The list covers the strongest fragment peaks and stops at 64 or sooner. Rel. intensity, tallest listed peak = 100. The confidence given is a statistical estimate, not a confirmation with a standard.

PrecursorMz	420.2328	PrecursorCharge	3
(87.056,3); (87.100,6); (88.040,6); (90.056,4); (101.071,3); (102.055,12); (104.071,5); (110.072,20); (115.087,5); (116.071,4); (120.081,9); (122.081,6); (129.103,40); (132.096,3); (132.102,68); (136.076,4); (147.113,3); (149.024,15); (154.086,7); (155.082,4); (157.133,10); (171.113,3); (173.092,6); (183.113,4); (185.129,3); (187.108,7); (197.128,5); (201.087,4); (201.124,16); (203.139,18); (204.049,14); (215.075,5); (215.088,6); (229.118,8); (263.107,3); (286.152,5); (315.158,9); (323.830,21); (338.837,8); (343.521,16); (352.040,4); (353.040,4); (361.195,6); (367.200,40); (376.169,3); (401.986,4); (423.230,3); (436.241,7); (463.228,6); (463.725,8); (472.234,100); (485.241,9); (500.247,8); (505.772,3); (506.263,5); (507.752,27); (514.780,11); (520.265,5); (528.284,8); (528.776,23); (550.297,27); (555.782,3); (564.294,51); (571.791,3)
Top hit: REREKEDIAL
Conf.: 90%
Mods: none
Calculated monoisotopic mass: 1257.6677 Da
Error: +7.0 ppm
Source protein: Rho-related BTB domain-containing protein 1 (RHOBTB1, O94844)
Protein positions: 668-677
Taxon: Homo sapiens
Neutral mass: 1257.677 Da
Order taken from the database: R1-E2, R3-D7
Annotated peaks: 472.234 is b7^2 | 132.102 is y1 | 564.294 is b9^2 | 528.776 is b8^2 | 203.139 is y2 | 102.055 is Imm-E | 463.725 is b7-NH3^2 | 463.228 is b7-H2O^2 | 88.040 is Imm-D | 286.152 is b2 | 520.265 is b8-NH3^2 | 185.129 is y2-H2O | 555.782 is b9-NH3^2

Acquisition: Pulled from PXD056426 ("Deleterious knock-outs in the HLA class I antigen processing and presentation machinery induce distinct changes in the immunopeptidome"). The sample was prepared from Homo sapiens. Sample conditions: strain: HAP1; material: cultured cells; extract: HLA class I immunopeptides (W6/32 immunoprecipitation). Was there a digestion step? No, the peptides were measured without protease treatment. Note that the data were acquired on Q Exactive HF with HCD fragmentation.